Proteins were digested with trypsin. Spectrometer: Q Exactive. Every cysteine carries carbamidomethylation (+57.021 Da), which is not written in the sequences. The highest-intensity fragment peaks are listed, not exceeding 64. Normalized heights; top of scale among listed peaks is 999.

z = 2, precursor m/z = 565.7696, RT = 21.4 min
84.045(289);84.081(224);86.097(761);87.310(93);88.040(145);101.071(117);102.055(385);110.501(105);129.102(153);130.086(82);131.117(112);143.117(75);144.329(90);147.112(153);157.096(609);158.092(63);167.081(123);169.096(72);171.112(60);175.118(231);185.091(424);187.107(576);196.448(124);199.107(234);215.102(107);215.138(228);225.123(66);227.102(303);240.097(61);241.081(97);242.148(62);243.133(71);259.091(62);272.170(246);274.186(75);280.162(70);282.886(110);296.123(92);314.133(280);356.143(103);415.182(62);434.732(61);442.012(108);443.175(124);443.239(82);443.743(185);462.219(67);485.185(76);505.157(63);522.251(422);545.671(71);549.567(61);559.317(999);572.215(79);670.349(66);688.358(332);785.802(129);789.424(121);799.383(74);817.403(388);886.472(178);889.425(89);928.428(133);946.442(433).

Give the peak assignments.
84.045	immonium E-H2O
102.055	immonium E
157.096	a2
158.092	y1-NH3
167.081	b2-H2O
169.096	int SV-H2O
171.112	int PT-CO
175.118	y1
185.091	b2
187.107	int SV
199.107	int PT
227.102	int PE
241.081	int EE-H2O
259.091	int EE
274.186	y2
280.162	y5++
296.123	b3-H2O
314.133	b3
356.143	int PEE
415.182	a4
443.175	b4
485.185	int PEEE
522.251	y9++
559.317	y5
572.215	b5
670.349	y6-H2O
688.358	y6
799.383	y7-H2O
817.403	y7
928.428	y8-H2O
946.442	y8

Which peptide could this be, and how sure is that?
{"SPEEEPTSVR": "99%"}

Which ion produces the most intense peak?
The peak at m/z 559.317 is y5: the last 5 residues (PTSVR), charge 1+.